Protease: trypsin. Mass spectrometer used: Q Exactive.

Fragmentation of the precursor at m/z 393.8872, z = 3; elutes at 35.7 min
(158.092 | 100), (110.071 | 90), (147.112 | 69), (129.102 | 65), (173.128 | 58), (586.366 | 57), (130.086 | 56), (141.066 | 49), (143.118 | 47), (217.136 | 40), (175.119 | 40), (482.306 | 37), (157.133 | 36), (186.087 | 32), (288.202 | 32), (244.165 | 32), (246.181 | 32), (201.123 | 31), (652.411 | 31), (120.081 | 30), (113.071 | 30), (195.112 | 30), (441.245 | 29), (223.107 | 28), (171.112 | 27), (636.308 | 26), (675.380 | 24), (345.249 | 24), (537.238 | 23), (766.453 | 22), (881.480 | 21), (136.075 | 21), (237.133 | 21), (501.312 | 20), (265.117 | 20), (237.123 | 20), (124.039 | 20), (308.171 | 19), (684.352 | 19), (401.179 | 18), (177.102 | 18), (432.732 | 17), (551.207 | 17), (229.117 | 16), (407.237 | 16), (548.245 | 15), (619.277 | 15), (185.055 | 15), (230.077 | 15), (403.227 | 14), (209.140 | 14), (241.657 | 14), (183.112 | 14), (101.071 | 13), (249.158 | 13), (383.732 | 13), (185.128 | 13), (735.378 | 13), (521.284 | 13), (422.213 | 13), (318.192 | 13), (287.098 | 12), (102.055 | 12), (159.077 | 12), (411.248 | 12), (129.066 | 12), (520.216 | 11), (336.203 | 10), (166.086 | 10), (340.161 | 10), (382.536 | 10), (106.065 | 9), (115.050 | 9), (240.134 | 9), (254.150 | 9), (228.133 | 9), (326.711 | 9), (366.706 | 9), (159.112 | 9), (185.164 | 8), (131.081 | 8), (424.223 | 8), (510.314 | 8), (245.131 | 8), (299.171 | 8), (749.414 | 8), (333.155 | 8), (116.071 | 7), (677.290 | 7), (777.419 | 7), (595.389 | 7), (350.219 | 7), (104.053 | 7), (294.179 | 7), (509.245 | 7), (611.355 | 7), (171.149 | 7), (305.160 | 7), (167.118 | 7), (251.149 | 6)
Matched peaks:
y1	147.112
y2	246.181
y3	345.249
y3(2+)	173.128
y4	482.306
y4(2+)	241.657
y5	595.389
y6	652.411
y6(2+)	326.711
y7	766.453
y7(2+)	383.732
y8	881.480
y8(2+)	441.245
b2	186.087
b3	299.171
y1-H2O	129.102
y1-NH3	130.086
y6-NH3(2+)	318.192
y8-NH3(2+)	432.732
a2	158.092
int. DNG	287.098
int. GLH	308.171
int. HVV	336.203
int. LHV	350.219
int. GLHV	407.237
int. NGLH	422.213
Imm-H	110.071
Leading candidate: NALDNGLHVVK
Chance of being right: 99%
Alternative assignments: nothing close
Modifications: none; Theoretical neutral mass: 1178.6408 Da; Backbone bonds with an ion: 9 of 10; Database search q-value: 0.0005; Precursor neutral mass: 1178.640 Da